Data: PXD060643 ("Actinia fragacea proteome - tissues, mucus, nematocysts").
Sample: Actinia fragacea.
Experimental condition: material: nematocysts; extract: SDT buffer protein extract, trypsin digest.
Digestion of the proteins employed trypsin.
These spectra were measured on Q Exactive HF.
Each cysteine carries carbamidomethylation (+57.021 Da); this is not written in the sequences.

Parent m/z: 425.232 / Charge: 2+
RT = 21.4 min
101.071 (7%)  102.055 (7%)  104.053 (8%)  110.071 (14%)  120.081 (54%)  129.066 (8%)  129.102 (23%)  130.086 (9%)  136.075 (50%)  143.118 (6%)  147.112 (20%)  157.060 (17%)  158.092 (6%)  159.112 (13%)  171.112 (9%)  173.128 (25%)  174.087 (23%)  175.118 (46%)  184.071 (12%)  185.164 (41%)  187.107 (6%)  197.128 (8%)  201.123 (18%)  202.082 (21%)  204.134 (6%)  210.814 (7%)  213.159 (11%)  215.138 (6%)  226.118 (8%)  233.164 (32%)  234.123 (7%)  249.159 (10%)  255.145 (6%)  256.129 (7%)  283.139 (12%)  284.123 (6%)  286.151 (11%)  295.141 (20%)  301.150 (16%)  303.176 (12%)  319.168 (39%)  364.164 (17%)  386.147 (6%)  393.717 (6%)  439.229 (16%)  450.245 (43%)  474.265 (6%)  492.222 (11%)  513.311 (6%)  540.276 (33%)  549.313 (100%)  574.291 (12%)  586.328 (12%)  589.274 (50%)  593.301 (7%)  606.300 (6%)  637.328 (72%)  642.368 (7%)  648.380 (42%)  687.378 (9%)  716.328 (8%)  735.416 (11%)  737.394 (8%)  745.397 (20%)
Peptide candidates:
1) NSVVFQR - 0.99
Theoretical neutral mass: 848.4505 Da; Intensity explained: 36%; Bond coverage: 6 of 6; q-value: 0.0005; Stretches of unproven order: none
What each peak is: 101.07 Imm-Q, 120.08 Imm-F, 158.09 y1-NH3, 174.09 a2, 175.12 y1, 184.07 b2-H2O, 202.08 b2, 283.14 b3-H2O, 284.12 b3-NH3, 286.15 y2-NH3, 301.15 b3, 303.18 y2, 450.25 y3, 549.31 y4, 648.38 y5, 735.42 y6